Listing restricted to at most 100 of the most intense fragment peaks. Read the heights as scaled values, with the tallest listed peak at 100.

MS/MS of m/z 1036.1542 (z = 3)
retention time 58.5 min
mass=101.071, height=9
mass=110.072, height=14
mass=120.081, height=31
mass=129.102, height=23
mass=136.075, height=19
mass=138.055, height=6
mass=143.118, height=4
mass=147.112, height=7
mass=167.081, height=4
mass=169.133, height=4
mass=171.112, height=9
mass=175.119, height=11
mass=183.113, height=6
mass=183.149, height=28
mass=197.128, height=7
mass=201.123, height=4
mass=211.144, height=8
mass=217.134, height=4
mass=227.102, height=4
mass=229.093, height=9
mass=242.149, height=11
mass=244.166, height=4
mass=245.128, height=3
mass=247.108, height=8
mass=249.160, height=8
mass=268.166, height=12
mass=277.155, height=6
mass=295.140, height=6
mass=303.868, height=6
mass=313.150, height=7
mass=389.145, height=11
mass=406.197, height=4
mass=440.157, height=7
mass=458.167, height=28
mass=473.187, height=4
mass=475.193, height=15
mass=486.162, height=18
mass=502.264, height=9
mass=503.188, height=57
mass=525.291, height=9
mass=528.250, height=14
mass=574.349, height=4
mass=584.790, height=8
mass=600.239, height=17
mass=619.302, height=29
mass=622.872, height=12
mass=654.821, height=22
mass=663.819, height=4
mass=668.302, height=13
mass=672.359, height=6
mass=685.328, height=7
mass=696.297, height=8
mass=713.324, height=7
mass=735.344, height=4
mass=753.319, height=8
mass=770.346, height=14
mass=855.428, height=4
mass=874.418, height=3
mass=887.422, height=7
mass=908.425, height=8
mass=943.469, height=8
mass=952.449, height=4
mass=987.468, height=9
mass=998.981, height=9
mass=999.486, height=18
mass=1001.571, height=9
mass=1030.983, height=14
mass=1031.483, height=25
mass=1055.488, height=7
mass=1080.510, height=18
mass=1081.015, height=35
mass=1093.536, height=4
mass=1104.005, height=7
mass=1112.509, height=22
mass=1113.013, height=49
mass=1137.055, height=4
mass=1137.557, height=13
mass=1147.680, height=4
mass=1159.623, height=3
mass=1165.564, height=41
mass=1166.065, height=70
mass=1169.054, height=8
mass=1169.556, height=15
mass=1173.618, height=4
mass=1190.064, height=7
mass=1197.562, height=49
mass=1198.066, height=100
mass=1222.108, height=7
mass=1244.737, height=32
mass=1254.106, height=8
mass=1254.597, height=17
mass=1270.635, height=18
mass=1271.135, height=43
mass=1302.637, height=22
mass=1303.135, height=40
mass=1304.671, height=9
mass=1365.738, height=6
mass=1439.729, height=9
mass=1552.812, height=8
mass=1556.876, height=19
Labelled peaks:
m/z 175.12: y1 +R
m/z 887.42: y14++
m/z 987.47: y16++ +AE
m/z 1030.98: y17++ +S
m/z 1112.51: y18++ +Y
m/z 1169.05: y19++ +L
m/z 1197.56: y20++ +G
m/z 1254.11: y21++ +I
m/z 1302.64: y22++ +P
m/z 389.15: b3 +[Gln->pyro-Glu]-QYN
m/z 503.19: b4 +N
m/z 600.24: b5 +P
m/z 713.32: b6 +I
m/z 770.35: b7 +G
m/z 245.13: y4-NH3++
m/z 855.43: y14-CH4SO++
m/z 998.98: y17-CH4SO++
m/z 1080.51: y18-CH4SO++
m/z 1104.01: y18-NH3++
m/z 1137.06: y19-CH4SO++
m/z 1165.56: y20-CH4SO++
m/z 1222.11: y21-CH4SO++
m/z 1270.64: y22-CH4SO++
m/z 486.16: b4-NH3
m/z 696.30: b6-NH3
m/z 753.32: b7-NH3
m/z 908.43: b16-NH3++
m/z 247.11: a2
m/z 475.19: a4
m/z 685.33: a6
m/z 268.17: int. PIG
m/z 101.07: Imm-Q
m/z 136.08: Imm-Y
m/z 999.49: y17-CH4SO++ 13C
m/z 1031.48: y17++ 13C
m/z 1081.02: y18-CH4SO++ 13C
m/z 1113.01: y18++ 13C
m/z 1166.07: y20-CH4SO++ 13C
m/z 1169.56: y19++ 13C
m/z 1198.07: y20++ 13C
m/z 1254.60: y21++ 13C
m/z 1271.14: y22-CH4SO++ 13C
m/z 1303.14: y22++ 13C
Best hit: [Gln->pyro-Glu]-QYNNPIGLYSAETLREMAQM[Oxidation]YQMSLR
Posterior probability: 0.50
Other candidates: [Gln->pyro-Glu]-QYNNPIGLYSAETLREMAQMYQM[Oxidation]SLR (0.20); [Gln->pyro-Glu]-QYNNPIGLYSAETLREM[Oxidation]AQMYQMSLR (0.15)
The doubt is over which residue is modified.
Protein: LIM domain-binding protein 3 (LDB3, O75112)
Residues: 194-219

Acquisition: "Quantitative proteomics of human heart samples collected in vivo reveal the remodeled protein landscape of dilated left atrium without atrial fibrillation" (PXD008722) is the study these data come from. Taxonomy: Homo sapiens. The sample: material: right atrium biopsy; clinical group: mitral valve regurgitation; fraction: 6. The sample was digested using trypsin. Instrument = Q Exactive; fragmentation = HCD.